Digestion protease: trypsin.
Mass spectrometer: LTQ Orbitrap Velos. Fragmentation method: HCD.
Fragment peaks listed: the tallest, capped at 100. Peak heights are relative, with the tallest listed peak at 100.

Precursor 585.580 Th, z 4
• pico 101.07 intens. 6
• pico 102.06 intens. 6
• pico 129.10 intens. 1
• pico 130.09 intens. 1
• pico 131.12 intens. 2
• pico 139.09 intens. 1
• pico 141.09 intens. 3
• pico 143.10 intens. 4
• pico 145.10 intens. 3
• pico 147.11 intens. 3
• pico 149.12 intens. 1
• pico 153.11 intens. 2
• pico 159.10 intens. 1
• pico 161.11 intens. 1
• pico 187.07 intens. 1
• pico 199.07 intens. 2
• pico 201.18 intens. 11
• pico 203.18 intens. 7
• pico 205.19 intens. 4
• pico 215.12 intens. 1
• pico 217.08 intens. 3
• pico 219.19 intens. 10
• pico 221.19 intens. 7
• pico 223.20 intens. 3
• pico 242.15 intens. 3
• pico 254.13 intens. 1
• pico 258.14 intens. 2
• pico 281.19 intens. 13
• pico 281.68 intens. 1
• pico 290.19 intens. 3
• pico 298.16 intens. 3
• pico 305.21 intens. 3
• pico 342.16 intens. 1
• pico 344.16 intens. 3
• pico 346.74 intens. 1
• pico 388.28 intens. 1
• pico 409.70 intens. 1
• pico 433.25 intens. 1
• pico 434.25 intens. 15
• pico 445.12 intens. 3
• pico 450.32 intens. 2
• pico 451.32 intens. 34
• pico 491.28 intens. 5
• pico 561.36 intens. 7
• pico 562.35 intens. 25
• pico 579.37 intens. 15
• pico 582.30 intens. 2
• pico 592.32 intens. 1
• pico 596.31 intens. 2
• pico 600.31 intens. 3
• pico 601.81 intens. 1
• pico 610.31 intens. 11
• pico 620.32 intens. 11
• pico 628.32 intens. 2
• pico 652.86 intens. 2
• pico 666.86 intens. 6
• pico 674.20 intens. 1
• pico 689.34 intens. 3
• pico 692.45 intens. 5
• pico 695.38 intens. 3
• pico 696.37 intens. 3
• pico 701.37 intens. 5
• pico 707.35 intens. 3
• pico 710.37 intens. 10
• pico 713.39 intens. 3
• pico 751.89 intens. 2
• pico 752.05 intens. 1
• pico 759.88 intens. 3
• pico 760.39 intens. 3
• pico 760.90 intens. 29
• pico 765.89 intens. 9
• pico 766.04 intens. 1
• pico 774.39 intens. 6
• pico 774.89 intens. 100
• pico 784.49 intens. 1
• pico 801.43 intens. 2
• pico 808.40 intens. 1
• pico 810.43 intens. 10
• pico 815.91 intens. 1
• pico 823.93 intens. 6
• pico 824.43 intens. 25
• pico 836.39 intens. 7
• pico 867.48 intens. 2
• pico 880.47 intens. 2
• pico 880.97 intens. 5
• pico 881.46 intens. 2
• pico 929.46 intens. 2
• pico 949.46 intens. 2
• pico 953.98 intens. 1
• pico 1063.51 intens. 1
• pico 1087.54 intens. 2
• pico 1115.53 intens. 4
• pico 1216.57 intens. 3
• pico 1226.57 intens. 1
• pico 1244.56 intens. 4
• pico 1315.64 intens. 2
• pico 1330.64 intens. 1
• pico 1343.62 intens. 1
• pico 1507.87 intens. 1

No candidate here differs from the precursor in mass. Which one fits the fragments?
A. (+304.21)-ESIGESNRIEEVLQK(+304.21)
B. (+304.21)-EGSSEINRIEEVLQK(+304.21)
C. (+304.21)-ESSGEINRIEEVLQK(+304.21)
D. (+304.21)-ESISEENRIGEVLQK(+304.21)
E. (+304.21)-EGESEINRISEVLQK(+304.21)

Choice E ((+304.21)-EGESEINRISEVLQK(+304.21)). Matching b and y ions: 10 for A, 11 for B, 10 for C, 10 for D and 18 for E.

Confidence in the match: 0.99
Peak identities:
  101.07 immonium Q
  102.06 immonium E
  187.07 internal GE
  199.07 internal ES-H2O
  217.08 internal ES
  242.15 internal LQ
  281.68 y2-NH3++
  290.19 y2++
  305.21 intact tag
  346.74 y3++
  434.25 b1
  451.32 y1
  491.28 b2
  561.36 y2-H2O
  562.35 y2-NH3
  579.37 y2
  592.32 a3
  601.81 b8-NH3++
  610.31 b8++
  620.32 b3
  666.86 b9++
  689.34 b4-H2O
  692.45 y3
  701.37 b10-H2O++
  707.35 b4
  710.37 b10++
  765.89 b11-H2O++
  774.89 b11++
  808.40 a5
  815.91 b12-NH3++
  824.43 b12++
  836.39 b5
  880.97 b13++
  949.46 b6
  1063.51 b7